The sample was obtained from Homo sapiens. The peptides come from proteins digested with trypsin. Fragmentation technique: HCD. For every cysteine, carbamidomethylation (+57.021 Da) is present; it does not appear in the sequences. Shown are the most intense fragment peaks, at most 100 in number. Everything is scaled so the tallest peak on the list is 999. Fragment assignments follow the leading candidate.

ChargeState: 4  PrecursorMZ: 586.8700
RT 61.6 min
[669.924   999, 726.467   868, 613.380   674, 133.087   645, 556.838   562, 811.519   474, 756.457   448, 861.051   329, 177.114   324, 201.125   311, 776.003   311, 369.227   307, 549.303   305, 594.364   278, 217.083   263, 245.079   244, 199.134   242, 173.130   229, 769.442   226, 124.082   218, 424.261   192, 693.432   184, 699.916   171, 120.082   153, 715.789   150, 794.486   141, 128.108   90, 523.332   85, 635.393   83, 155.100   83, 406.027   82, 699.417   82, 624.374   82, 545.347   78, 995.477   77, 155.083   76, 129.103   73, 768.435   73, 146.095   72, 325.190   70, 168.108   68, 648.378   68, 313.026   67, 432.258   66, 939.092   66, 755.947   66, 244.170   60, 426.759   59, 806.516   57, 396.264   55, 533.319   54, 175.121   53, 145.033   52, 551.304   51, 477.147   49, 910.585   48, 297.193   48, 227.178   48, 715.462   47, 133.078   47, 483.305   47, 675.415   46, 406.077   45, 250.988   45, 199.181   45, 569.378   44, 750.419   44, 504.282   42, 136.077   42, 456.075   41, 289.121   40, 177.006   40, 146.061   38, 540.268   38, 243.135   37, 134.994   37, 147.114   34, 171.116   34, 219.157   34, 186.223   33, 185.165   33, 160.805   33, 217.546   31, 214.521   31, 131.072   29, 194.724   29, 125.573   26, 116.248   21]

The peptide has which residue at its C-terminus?
Arginine, written R.

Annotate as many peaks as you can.
175.121,y1
369.227,y3
426.759,y7++
483.305,y8++
556.838,y9++
613.380,y10++
669.924,y11++
726.467,y12++
776.003,y13++
811.519,y14++
861.051,y15++
910.585,y16++
939.092,y17++
715.462,y20+++
201.125,b2
624.374,b7
794.486,b9
173.130,a2
155.083,internal PG
171.116,internal GL
199.181,internal LL-CO
227.178,internal LL
325.190,internal PGLG
424.261,internal PGLGV
523.332,internal PGLGVV
120.082,Imm-F

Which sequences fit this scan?
VTPGLGVVAVLLLFLVVREPPR - 99%